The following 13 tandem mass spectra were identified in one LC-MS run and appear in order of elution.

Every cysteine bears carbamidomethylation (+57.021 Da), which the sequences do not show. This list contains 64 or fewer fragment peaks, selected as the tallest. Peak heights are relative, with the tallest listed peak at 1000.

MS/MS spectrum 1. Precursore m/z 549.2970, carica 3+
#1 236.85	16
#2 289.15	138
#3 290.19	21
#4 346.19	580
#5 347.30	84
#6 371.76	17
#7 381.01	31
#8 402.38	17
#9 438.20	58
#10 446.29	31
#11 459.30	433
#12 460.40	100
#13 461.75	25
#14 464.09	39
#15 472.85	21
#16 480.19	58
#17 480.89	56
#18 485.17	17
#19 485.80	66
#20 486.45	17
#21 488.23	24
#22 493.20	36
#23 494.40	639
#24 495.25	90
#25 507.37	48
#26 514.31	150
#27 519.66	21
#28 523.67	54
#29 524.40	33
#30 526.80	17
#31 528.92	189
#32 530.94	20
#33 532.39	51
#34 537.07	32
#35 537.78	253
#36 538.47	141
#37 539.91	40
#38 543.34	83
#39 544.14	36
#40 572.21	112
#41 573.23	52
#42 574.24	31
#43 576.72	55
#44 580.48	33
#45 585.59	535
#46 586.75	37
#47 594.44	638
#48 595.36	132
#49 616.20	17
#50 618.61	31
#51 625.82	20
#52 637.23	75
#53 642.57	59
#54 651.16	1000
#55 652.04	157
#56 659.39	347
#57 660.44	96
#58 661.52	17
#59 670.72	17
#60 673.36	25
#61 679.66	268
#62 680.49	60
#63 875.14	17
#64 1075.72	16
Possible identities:
#1 SPHHTISNISLIGGGR - 0.99
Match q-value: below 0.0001; Neutral mass: 1644.869 Da; Order taken from the database: S1-I6, S7-I9, G14-R16
Peak identities: [(289.15, "y3"), (346.19, "y4"), (459.30, "y5"), (572.21, "y6"), (659.39, "y7"), (673.36, "b6"), (494.40, "b9^2"), (537.78, "b10^2"), (651.16, "b12^2"), (679.66, "b13^2"), (528.92, "b10-18^2"), (585.59, "b11-18^2 or y12-18^2"), (594.44, "y12^2 or b11^2"), (543.34, "parent-18^3"), (460.40, "y5 13C"), (573.23, "y6 13C"), (660.44, "y7 13C")]

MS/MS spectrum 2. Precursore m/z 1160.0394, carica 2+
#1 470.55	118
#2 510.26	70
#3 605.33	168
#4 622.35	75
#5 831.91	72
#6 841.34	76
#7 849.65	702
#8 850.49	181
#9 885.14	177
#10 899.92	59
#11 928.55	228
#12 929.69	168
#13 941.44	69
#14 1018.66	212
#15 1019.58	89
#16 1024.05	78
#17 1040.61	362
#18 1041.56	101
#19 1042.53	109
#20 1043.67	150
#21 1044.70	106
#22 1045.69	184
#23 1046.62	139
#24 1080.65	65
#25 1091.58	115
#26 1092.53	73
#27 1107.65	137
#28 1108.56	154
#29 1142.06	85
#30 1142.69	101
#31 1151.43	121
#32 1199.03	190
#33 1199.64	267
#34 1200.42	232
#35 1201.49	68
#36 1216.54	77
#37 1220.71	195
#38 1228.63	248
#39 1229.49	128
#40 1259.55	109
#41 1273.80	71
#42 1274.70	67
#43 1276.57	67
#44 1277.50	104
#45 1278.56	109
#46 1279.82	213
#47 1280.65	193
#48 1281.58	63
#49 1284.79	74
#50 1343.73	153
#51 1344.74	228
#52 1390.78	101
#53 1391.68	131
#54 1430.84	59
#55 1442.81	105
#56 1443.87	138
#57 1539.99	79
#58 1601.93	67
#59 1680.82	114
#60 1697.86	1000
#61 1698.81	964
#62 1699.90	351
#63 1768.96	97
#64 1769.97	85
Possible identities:
#1 LCNYAPGTVDGQDGPETQAAVR - 0.90
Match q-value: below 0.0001; Protein: Zinc D-Ala-D-Ala carboxypeptidase (B2M23_00665, A0AAC9W0R8); Protein's organism: Eubacterium limosum; Neutral mass: 2318.064 Da; Order taken from the database: L1-Y4, P6-T8, G11-Q12, G14-R22
Peak identities: [(928.55, "y9"), (1043.67, "y10"), (1228.63, "y12"), (1343.73, "y13"), (1442.81, "y14"), (1697.86, "y17"), (849.65, "y17^2"), (1768.96, "y18"), (885.14, "y18^2"), (622.35, "b5"), (1091.58, "b10"), (1276.57, "b12"), (1391.68, "b13"), (1680.82, "y17-17"), (605.33, "b5-17"), (1259.55, "b12-17"), (929.69, "y9 13C"), (1044.70, "y10 13C"), (1092.53, "b10 13C"), (1229.49, "y12 13C"), (1698.81, "y17 13C"), (1769.97, "y18 13C")]

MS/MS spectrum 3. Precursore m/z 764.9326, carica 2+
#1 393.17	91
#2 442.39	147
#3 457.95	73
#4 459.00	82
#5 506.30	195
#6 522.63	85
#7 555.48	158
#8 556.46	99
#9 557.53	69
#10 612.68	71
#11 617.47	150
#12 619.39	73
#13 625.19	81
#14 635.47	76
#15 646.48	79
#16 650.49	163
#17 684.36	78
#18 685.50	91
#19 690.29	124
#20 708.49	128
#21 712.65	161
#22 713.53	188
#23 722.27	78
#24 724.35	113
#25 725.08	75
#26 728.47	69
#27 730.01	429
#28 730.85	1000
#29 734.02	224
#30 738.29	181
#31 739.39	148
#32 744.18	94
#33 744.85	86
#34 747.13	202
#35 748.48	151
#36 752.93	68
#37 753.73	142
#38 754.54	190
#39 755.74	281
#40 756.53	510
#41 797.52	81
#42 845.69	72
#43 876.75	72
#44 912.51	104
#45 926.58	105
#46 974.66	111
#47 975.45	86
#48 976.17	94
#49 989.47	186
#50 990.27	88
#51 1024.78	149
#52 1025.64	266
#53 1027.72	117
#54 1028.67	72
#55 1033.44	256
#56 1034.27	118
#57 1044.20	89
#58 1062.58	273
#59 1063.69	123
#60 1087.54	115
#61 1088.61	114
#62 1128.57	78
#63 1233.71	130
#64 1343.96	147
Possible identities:
#1 GKTNTTELELPVVK - 0.99
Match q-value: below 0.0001; Protein: Lipoprotein (B2M23_17545, A0AAC9W4I9); Protein's organism: Eubacterium limosum; Neutral mass: 1527.851 Da; Order taken from the database: G1-K2, T3-N4, P11-K14
Peak identities: [(442.39, "y4"), (555.48, "y5"), (684.36, "y6"), (797.52, "y7"), (926.58, "y8"), (1027.72, "y9"), (1128.57, "y10"), (1343.96, "y12"), (845.69, "b8"), (974.66, "b9"), (1087.54, "b10"), (1028.67, "y9 13C")]

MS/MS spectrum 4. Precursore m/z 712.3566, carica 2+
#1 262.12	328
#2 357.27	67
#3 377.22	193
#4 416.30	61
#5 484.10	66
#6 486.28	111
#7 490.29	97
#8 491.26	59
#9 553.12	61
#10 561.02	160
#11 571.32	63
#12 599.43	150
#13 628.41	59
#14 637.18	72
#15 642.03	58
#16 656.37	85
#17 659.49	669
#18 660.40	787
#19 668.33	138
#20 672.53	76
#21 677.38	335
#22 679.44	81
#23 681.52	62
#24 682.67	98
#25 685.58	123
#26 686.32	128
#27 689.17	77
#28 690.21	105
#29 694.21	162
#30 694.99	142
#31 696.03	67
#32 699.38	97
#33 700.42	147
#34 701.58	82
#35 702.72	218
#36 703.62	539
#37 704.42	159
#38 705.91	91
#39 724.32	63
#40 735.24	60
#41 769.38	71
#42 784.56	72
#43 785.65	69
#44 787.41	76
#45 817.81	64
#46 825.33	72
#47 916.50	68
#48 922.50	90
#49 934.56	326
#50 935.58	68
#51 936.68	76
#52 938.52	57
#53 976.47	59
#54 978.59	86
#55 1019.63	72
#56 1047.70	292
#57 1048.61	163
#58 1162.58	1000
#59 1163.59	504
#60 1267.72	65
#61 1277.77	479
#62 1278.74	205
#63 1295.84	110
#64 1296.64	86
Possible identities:
#1 RAEEITSFIDDK - 0.99
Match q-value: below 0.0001; Neutral mass: 1422.699 Da; Order taken from the database: A2-E3
Peak identities: [(262.12, "y2"), (377.22, "y3"), (490.29, "y4"), (724.32, "y6"), (825.33, "y7"), (938.52, "y8"), (1267.72, "y11"), (357.27, "b3"), (486.28, "b4"), (599.43, "b5"), (700.42, "b6"), (787.41, "b7"), (934.56, "b8"), (1047.70, "b9"), (1162.58, "b10"), (1277.77, "b11"), (769.38, "b7-18"), (916.50, "b8-18"), (571.32, "a5"), (1019.63, "a9"), (703.62, "parent-18^2"), (701.58, "b6 13C"), (935.58, "b8 13C"), (1048.61, "b9 13C"), (1163.59, "b10 13C"), (1278.74, "b11 13C")]

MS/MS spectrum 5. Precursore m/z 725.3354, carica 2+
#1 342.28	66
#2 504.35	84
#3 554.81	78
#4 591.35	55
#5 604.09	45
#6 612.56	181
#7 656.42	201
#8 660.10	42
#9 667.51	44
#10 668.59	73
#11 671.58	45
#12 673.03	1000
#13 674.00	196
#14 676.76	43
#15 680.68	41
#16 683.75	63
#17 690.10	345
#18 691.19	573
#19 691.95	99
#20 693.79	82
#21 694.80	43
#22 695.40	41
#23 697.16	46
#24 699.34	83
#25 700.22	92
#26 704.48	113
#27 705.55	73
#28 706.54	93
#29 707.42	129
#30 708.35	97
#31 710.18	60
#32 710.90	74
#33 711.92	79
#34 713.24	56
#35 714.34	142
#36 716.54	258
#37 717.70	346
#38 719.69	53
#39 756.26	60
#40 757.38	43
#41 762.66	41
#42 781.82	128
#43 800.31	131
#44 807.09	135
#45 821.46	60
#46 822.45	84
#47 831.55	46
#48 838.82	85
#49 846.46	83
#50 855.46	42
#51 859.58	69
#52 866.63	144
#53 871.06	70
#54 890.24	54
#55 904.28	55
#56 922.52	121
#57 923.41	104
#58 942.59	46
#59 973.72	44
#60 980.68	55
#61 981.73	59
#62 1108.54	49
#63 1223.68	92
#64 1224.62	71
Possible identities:
#1 LLDWTDDSGHYK - 0.90
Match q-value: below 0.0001; Neutral mass: 1448.656 Da; Order taken from the database: G9-K12
Peak identities: [(504.35, "y4"), (591.35, "y5"), (706.54, "y6"), (821.46, "y7"), (922.52, "y8"), (1108.54, "y9"), (1223.68, "y10"), (612.56, "y10^2"), (342.28, "b3"), (859.58, "b7"), (831.55, "a7"), (716.54, "parent-18^2"), (1224.62, "y10 13C")]

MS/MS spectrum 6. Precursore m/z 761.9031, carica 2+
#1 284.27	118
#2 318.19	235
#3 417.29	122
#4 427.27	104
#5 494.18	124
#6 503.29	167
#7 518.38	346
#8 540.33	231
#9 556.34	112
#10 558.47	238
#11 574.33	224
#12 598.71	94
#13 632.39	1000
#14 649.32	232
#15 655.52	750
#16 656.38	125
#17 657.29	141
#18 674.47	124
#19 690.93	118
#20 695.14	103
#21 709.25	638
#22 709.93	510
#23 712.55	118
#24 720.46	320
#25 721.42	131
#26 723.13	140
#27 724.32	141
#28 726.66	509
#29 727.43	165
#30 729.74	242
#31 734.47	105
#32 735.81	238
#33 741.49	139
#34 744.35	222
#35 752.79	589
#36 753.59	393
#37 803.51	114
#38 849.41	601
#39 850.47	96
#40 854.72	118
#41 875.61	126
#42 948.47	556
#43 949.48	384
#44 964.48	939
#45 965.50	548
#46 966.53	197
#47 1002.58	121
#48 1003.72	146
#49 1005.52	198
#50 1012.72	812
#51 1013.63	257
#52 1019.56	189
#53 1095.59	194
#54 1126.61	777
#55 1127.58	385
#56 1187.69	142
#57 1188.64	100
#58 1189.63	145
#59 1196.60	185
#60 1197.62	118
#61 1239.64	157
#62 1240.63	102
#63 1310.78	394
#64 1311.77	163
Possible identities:
#1 VLAINYEAMTVNGK - 0.99
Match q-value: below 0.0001; Neutral mass: 1521.792 Da; Order taken from the database: N12-K14
Peak identities: [(318.19, "y3"), (417.29, "y4"), (518.38, "y5"), (649.32, "y6"), (720.46, "y7"), (849.41, "y8"), (1012.72, "y9"), (1126.61, "y10"), (1239.64, "y11"), (1310.78, "y12"), (712.55, "y13^2"), (284.27, "b3"), (674.47, "b6"), (803.51, "b7"), (1005.52, "b9"), (657.29, "b6-17"), (1187.69, "b11-18"), (752.79, "parent-18^2"), (721.42, "y7 13C"), (850.47, "y8 13C"), (1013.63, "y9 13C"), (1127.58, "y10 13C"), (1240.63, "y11 13C"), (1311.77, "y12 13C")]

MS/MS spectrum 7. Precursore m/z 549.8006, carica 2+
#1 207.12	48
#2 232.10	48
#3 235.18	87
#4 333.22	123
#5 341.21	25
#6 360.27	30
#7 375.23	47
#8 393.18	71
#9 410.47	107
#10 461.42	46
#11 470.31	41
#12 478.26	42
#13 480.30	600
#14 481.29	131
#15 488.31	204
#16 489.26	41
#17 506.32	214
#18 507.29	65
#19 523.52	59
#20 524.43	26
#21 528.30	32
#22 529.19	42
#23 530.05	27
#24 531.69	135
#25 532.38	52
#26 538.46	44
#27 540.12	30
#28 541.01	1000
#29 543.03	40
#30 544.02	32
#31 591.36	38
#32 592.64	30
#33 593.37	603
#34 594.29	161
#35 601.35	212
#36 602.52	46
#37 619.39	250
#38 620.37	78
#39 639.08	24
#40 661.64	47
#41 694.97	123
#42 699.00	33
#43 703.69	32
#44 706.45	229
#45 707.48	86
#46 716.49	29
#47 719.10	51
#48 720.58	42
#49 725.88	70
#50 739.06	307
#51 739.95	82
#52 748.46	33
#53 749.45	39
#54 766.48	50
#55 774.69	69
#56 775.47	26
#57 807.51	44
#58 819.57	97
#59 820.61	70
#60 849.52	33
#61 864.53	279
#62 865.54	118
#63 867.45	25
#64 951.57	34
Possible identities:
#1 FSGTLIFTGR - 0.99
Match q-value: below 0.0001; Protein: BMC domain-containing protein (B2M23_09580, A0A0U3E633); Protein's organism: Eubacterium limosum; Neutral mass: 1097.587 Da; Order taken from the database: G9-R10
Peak identities: [(232.10, "y2"), (333.22, "y3"), (480.30, "y4"), (593.37, "y5"), (706.45, "y6"), (807.51, "y7"), (864.53, "y8"), (951.57, "y9"), (235.18, "b2"), (393.18, "b4"), (506.32, "b5"), (619.39, "b6"), (766.48, "b7"), (867.45, "b8"), (375.23, "b4-18"), (488.31, "b5-18"), (601.35, "b6-18"), (748.46, "b7-18"), (849.52, "b8-18"), (207.12, "a2"), (478.26, "a5"), (591.36, "a6"), (541.01, "parent-18^2"), (481.29, "y4 13C"), (489.26, "b5-18 13C"), (507.29, "b5 13C"), (594.29, "y5 13C"), (602.52, "b6-18 13C"), (620.37, "b6 13C"), (707.48, "y6 13C"), (865.54, "y8 13C")]

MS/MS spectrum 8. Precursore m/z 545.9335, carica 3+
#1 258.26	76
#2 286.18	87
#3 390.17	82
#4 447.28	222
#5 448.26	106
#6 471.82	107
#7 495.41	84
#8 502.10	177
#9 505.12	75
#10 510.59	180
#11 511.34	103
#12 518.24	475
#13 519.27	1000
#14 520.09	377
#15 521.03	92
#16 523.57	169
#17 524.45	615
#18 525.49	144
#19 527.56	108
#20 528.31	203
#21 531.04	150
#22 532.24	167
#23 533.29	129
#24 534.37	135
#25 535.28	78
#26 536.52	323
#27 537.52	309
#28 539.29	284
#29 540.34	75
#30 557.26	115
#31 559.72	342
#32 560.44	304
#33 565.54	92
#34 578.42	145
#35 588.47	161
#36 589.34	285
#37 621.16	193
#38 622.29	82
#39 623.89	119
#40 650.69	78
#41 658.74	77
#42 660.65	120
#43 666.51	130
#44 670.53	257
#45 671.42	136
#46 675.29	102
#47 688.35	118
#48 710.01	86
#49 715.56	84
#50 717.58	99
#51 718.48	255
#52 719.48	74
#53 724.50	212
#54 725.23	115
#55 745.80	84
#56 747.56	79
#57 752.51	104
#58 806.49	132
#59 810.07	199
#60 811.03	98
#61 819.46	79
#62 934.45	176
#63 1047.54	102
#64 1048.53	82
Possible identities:
#1 SIGAEVDFDIAGADQK - 0.99
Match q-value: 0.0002; Protein: Leucine--tRNA ligase (leuS, A0ABT5UUW2); Protein's organism: Eubacterium limosum; Neutral mass: 1634.779 Da; Order taken from the database: S1-I2, G3-V6, D7-F8, D14-K16
Peak identities: [(390.17, "y3"), (518.24, "y5"), (589.34, "y6"), (718.48, "y14^2"), (557.26, "b6"), (819.46, "b8"), (934.45, "b9"), (1047.54, "b10"), (524.45, "b10^2"), (559.72, "b11^2"), (588.47, "b12^2"), (623.89, "b13^2"), (539.29, "b6-18"), (1048.53, "b10 13C")]

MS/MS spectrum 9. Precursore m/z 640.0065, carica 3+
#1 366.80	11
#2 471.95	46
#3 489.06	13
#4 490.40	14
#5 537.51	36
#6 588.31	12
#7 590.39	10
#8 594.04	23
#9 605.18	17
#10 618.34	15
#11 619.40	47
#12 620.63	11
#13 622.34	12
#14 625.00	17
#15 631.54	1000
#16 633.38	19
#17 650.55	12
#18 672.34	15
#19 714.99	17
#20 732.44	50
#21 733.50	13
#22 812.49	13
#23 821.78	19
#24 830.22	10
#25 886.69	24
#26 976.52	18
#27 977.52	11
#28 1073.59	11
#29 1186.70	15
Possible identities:
#1 IYVLEENDPILETEIK - 0.90
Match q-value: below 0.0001; Neutral mass: 1916.998 Da; Order taken from the database: I1-D8, E12-I15
Peak identities: [(619.40, "y5"), (732.44, "y6"), (471.95, "y8^2"), (976.52, "b8"), (1073.59, "b9"), (537.51, "b9^2"), (1186.70, "b10"), (594.04, "b10^2"), (886.69, "b15^2"), (733.50, "y6 13C"), (977.52, "b8 13C")]

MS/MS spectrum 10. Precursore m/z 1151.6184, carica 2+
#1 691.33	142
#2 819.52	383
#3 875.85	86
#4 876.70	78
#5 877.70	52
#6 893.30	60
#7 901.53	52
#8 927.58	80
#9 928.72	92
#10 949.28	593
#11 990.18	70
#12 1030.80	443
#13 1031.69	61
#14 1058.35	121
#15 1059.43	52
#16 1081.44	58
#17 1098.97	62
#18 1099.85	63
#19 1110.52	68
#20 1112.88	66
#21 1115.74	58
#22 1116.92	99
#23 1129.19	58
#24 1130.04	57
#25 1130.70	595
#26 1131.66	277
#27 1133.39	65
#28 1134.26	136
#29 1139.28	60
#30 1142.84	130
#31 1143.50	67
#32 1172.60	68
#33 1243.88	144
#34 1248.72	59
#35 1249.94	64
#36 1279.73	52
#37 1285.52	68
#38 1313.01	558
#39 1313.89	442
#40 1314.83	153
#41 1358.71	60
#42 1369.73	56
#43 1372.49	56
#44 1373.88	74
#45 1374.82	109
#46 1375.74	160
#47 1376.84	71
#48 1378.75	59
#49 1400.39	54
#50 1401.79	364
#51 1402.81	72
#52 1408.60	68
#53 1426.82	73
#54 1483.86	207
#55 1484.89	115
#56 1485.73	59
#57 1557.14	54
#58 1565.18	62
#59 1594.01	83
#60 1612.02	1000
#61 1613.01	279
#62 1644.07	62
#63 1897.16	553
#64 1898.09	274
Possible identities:
#1 NKYPGMPIGTLPVDSIFSPIR - 0.90
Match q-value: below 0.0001; Protein: DNA-directed RNA polymerase subunit alpha (rpoA, A0A0U2WQZ9); Protein's organism: Eubacterium limosum; Neutral mass: 2301.222 Da; Order taken from the database: N1-K2, P4-M6, P7-I8, G9-T10, P12-D14, S15-R21
Peak identities: [(819.52, "y7"), (1130.70, "y10"), (1243.88, "y11"), (1401.79, "y13"), (1612.02, "y15"), (1897.16, "y18"), (949.28, "y18^2"), (1030.80, "y19^2"), (691.33, "b6"), (901.53, "b8"), (1172.60, "b11"), (1483.86, "b14"), (1594.01, "y15-18"), (1142.84, "parent-18^2"), (1131.66, "y10 13C"), (1402.81, "y13 13C"), (1484.89, "b14 13C"), (1613.01, "y15 13C"), (1898.09, "y18 13C")]

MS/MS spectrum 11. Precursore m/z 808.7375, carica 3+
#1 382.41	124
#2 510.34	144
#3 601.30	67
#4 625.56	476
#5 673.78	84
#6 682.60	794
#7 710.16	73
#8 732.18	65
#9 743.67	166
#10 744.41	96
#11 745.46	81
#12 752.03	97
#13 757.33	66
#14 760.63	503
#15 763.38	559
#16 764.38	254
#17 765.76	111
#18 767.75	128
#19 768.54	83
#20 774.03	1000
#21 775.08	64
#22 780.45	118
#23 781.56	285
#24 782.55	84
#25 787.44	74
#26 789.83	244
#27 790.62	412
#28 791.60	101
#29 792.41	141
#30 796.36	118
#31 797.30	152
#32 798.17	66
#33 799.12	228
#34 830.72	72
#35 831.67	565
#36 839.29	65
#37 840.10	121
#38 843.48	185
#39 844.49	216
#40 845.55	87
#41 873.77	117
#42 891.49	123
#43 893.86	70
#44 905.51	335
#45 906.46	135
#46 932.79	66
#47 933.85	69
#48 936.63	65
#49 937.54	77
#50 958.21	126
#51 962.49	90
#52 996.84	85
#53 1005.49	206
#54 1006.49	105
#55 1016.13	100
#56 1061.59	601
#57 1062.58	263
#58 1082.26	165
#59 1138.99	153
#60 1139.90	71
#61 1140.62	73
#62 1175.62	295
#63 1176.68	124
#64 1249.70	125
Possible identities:
#1 ACGLGGYLLGVNPFNQPGVEAYK - 0.99
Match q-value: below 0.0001; Neutral mass: 2423.191 Da; Order taken from the database: A1-Y7, P13-F14, P17-V19, E20-K23
Peak identities: [(510.34, "y4"), (763.38, "y7"), (382.41, "y7^2"), (891.49, "y8"), (1005.49, "y9"), (1249.70, "y11"), (625.56, "y11^2"), (682.60, "y12^2"), (732.18, "y13^2"), (760.63, "y14^2"), (873.77, "y16^2"), (792.41, "b8"), (905.51, "b9"), (962.49, "b10"), (1061.59, "b11"), (1175.62, "b12"), (767.75, "b15^2"), (831.67, "b16^2"), (958.21, "b19^2"), (764.38, "y7 13C"), (906.46, "b9 13C"), (1006.49, "y9 13C"), (1062.58, "b11 13C"), (1176.68, "b12 13C")]

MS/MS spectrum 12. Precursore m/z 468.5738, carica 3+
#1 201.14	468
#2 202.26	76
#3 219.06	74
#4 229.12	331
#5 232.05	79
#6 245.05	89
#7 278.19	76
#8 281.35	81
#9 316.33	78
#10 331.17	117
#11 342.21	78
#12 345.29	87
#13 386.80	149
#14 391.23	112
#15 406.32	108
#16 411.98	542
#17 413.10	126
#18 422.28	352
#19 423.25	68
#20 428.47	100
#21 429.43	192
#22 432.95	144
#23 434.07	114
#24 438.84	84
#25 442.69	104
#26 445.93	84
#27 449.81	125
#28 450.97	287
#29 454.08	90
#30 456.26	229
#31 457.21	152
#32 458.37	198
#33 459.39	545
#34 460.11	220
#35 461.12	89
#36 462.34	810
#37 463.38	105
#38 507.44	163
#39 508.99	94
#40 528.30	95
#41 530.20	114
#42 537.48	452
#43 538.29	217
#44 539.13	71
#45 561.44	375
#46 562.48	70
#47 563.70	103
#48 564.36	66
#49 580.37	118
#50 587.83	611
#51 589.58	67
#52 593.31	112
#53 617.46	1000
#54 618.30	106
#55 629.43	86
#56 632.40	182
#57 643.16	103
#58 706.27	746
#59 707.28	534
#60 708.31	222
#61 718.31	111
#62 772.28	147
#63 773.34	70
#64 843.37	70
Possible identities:
#1 DEALVDEAVALMK - 0.99
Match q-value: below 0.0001; Neutral mass: 1402.700 Da; Order taken from the database: D1-E2, A3-V5, D6-E7
Peak identities: [(278.19, "y2"), (391.23, "y3"), (462.34, "y4"), (561.44, "y5"), (281.35, "y5^2"), (632.40, "y6"), (438.84, "y8^2"), (580.37, "y11^2"), (245.05, "b2"), (528.30, "b5"), (386.80, "b7^2"), (843.37, "b8"), (422.28, "b8^2"), (507.44, "b10^2"), (629.43, "b12^2"), (463.38, "y4 13C"), (562.48, "y5 13C")]

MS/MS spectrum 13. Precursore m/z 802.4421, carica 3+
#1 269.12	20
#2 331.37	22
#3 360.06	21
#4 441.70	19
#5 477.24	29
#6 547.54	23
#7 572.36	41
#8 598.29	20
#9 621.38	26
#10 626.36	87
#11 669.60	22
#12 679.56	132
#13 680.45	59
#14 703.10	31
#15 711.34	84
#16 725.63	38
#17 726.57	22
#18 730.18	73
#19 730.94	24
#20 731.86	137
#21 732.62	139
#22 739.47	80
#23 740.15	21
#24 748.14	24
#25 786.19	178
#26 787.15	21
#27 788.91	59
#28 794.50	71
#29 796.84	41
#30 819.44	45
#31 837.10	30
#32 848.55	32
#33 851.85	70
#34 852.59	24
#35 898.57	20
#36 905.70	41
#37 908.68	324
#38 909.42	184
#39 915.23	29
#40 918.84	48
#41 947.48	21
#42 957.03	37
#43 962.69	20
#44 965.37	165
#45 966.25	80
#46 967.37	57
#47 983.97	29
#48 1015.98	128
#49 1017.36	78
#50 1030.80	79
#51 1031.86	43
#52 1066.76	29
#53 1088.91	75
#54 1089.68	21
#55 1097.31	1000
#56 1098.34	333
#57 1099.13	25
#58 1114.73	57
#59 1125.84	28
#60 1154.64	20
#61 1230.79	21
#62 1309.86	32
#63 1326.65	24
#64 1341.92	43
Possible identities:
#1 VLYTIDELTGLVNATAIMRPSK - 0.90
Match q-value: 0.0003; Neutral mass: 2404.304 Da; Order taken from the database: V1-L2, D6-E7, G10-R19, P20-K22
Peak identities: [(331.37, "y3"), (679.56, "y13^2"), (730.18, "y14^2"), (786.19, "y15^2"), (908.68, "y17^2"), (965.37, "y18^2"), (1015.98, "y19^2"), (1097.31, "y20^2"), (731.86, "y20^3"), (477.24, "b4"), (947.48, "b8"), (572.36, "b5-18")]

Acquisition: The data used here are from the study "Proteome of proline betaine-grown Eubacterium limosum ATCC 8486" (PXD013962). This sample is of Eubacterium limosum origin. Sample conditions: strain: ATCC 8486; material: cells; medium: defined medium with 50 mM proline betaine; treatment: growth substrate proline betaine. Proteolytic enzyme: trypsin. The data come from Orbitrap Fusion. Fragment m/z values are accurate only to about 0.5.